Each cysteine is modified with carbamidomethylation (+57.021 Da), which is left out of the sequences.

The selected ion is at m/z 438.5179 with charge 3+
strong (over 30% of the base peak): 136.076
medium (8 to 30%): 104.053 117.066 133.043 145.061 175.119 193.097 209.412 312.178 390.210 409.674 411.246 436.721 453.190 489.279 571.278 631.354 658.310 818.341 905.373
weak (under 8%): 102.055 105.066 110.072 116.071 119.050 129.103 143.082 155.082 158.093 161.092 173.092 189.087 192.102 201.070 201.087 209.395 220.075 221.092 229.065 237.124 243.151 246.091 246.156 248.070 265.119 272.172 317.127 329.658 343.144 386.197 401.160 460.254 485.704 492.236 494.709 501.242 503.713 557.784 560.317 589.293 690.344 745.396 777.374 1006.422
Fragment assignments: {"y(1)+": 175.119, "y(2)+": 312.178, "y(3)+": 411.246, "y(4)+": 571.278, "y(5)+": 658.310, "y(5)++": 329.658, "y(6)+": 818.341, "y(6)++": 409.674, "y(7)+": 905.373, "y(7)++": 453.190, "y(8)+": 1006.422, "y(8)++": 503.713, "b(2)+": 145.061, "y(1)-NH3+": 158.093, "y(6)-NH3++": 401.160, "y(8)-H2O++": 494.709, "a(2)+": 117.066, "internal-TS-CO": 161.092, "internal-TS": 189.087, "internal-GY-CO": 193.097, "internal-SC-CO": 220.075, "internal-GY": 221.092, "internal-YT-CO": 237.124, "internal-SC": 248.070, "internal-YT": 265.119, "immonium H": 110.072, "immonium C(cam)": 133.043, "immonium Y": 136.076}
Putative peptide: SGYTSCSCVHR
Est. probability: 0.99
Close rivals: none close
Modified residues: only the fixed ones
Monoisotopic mass: 1312.5289 Da
Precursor neutral mass: 1312.532 Da
Order not fixed by the main ion series: S1-G2

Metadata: The sample was taken from Macrostomum lignano. Recorded for this sample: strain: DV1; material: tail tissue; extract: deglycosylated. Protease used: trypsin. MS2 spectra: HCD, acquired on Q Exactive.